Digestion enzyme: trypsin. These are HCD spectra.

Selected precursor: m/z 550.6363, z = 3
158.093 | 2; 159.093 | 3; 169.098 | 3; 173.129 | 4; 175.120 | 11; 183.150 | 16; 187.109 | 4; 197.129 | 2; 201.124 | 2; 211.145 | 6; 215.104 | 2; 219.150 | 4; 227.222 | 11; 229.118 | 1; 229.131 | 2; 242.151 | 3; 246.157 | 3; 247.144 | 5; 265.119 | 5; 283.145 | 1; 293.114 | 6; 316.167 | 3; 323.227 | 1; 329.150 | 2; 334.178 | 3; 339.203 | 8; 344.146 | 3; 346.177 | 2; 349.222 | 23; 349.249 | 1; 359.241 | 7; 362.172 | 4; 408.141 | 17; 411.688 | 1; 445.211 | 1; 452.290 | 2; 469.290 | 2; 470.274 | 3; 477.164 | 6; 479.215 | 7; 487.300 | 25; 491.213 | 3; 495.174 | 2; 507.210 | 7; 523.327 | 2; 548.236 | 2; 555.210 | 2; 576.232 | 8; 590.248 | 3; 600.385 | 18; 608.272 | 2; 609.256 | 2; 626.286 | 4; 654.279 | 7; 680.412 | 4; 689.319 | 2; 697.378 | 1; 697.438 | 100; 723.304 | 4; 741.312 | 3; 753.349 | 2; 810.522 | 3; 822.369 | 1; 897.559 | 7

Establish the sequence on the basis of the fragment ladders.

Charge 3+ and m/z 550.6363 put the neutral mass of the precursor at 1648.887 Da.

Starting from water plus a proton (19.018), the y series reads from the C-terminus:
y1 175.120: +156.102 = R
y2 246.157: +71.037 = A
y3 359.241: +113.084 = L/I
y4 487.300: +128.059 = Q
y5 600.385: +113.085 = L/I
y6 697.438: +97.053 = P
y7 810.522: +113.084 = L/I
y8 897.559: +87.037 = S
Mass difference, last y ion to MH+: 752.34 = an unassigned stretch

Starting from a proton (1.007), the b series reads from the N-terminus:
b2 293.114: +292.107 = a gap (could be E + Y, in either order)
b3 408.141: +115.027 = D
b4 507.210: +99.069 = V
b5 654.279: +147.069 = F
b6 753.349: +99.070 = V

What the steps support is <292.107>DVFVSLPLQLAR; they leave the rest open. Any L could be I.

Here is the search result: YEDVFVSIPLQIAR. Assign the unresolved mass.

292.107 = YE (calculated 292.106)
Total: 1648.882 Da calculated, 1648.887 Da from the precursor.

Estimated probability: 99%
What each peak is: 158.093: y1-NH3, 169.098: internal VS-H2O, 173.129: internal SI-CO, 175.120: y1, 183.150: internal IP-CO, 187.109: internal VS, 201.124: internal SI, 211.145: internal IP, 215.104: internal DV, 219.150: internal VF-CO, 229.131: y2-NH3, 242.151: internal LQ, 246.157: y2, 247.144: internal VF, 265.119: a2, 293.114: b2, 316.167: internal FVS-H2O, 334.178: internal FVS, 339.203: internal PLQ, 344.146: internal EDV, 349.222: y6 2+, 359.241: y3, 362.172: internal DVF, 408.141: b3, 452.290: internal IPLQ, 469.290: y4-H2O, 470.274: y4-NH3, 479.215: a4, 487.300: y4, 491.213: internal EDVF, 507.210: b4, 523.327: internal PLQIA, 600.385: y5, 626.286: a5, 654.279: b5, 680.412: y6-NH3, 697.438: y6, 753.349: b6, 810.522: y7, 822.369: b7-H2O, 897.559: y8